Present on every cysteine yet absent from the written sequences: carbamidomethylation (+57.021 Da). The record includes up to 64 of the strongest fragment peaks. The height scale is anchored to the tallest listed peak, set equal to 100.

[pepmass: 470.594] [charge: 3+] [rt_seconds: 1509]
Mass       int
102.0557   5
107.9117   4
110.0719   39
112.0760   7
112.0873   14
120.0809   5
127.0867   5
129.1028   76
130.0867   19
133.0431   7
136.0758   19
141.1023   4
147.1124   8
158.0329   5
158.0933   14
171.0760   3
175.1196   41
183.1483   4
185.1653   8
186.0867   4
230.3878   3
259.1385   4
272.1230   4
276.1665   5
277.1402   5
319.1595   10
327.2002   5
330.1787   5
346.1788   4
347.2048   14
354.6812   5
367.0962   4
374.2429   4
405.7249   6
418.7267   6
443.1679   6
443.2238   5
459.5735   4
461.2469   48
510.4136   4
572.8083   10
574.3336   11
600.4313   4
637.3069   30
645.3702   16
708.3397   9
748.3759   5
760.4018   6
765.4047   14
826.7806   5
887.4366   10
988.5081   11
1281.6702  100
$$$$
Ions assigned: {"y1": 175.1196, "y2": 276.1665, "y3": 347.2048, "y4": 461.2469, "y5": 574.3336, "y6": 645.3702, "y7": 760.4018, "y9": 988.5081, "y10^2": 572.8083, "y11": 1281.6702, "b6": 765.4047, "b7^2": 418.7267, "y1-17": 158.0933, "y2-17": 259.1385, "y3-17": 330.1787, "b6-17": 748.3759, "internal-NA": 186.0867, "imm E": 102.0557, "imm H": 110.0719, "imm R-17": 112.0873}
Peptide: KHRVEDALNATR
Match probability: 99%
Intensity explained: 55%
Cleavages seen: 10 of 11
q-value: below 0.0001

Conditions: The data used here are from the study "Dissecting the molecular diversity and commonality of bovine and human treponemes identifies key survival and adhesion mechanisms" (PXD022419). Conditions of this sample: material: cell pellet. Enzymatic digestion was performed using trypsin. Acquisition was done on Q Exactive.